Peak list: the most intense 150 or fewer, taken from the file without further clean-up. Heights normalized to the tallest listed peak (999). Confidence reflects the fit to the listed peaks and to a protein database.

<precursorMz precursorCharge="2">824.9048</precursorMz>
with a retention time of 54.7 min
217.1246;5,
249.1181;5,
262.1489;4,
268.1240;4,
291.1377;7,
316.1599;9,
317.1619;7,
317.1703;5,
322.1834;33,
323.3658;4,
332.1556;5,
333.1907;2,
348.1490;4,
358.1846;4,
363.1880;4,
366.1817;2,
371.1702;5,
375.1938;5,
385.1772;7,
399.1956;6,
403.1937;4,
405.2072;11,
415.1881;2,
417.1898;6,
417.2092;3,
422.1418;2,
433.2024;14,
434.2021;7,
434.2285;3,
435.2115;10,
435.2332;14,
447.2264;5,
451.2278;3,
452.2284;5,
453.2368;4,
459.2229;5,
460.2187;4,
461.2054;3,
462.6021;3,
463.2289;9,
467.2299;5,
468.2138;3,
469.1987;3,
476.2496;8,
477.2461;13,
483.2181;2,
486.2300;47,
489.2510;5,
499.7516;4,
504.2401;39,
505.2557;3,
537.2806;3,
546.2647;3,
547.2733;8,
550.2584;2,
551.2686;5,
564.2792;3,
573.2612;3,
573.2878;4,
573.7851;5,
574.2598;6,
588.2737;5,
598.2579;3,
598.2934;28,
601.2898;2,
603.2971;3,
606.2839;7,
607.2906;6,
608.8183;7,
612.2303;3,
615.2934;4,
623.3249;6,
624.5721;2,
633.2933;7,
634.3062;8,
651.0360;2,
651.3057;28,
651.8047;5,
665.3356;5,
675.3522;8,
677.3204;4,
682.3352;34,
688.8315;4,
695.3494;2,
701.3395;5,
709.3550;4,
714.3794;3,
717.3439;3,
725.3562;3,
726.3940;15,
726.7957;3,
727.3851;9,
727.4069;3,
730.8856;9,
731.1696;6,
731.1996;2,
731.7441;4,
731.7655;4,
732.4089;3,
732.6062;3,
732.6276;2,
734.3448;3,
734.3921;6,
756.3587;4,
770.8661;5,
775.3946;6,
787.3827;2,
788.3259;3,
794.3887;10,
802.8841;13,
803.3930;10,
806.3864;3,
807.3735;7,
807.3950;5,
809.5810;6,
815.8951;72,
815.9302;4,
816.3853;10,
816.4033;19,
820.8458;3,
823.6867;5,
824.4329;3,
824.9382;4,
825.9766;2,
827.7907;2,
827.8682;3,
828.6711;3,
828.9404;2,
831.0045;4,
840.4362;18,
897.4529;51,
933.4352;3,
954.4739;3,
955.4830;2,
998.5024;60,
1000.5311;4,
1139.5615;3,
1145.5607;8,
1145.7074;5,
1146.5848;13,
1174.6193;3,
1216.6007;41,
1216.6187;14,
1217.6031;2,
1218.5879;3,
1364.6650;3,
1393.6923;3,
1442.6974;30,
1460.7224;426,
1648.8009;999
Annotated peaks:
m/z 268.1240: b3-H2O
m/z 322.1834: y2
m/z 332.1556: internal SPF
m/z 403.1937: internal SPFA
m/z 405.2072: a4
m/z 415.1881: b4-H2O
m/z 433.2024: b4
m/z 434.2021: b4 13C
m/z 451.2278: y3
m/z 463.2289: internal PFAF
m/z 476.2496: a5
m/z 486.2300: b5-H2O
m/z 499.7516: y8^2+
m/z 504.2401: b5
m/z 564.2792: y9-H2O^2+
m/z 573.2878: y9^2+
m/z 573.7851: y9^2+ 13C
m/z 598.2934: y4
m/z 633.2933: b6-H2O
m/z 651.3057: b6
m/z 682.3352: y11^2+
m/z 709.3550: y5-NH3
m/z 726.3940: y5
m/z 734.3448: b7-H2O
m/z 815.8951: prec-H2O^2+
m/z 816.3853: prec-NH3^2+
m/z 816.4033: prec-H2O^2+ 13C
m/z 840.4362: y6
m/z 897.4529: y7
m/z 998.5024: y8
m/z 1145.5607: y9
m/z 1216.6187: y10
m/z 1442.6974: y12-H2O
m/z 1460.7224: y12
m/z 1648.8009: prec
Proposed peptides:
1. TSPFAFTGNKFEFR | 0.99
PTMs: none
Molecular formula: C78H109N19O21
Mass error: -5.8 ppm
Intensity explained: 78%
Cleavages seen: 11 of 13
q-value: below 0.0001
Measured neutral mass: 1647.795 Da

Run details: Digestion of the proteins employed trypsin.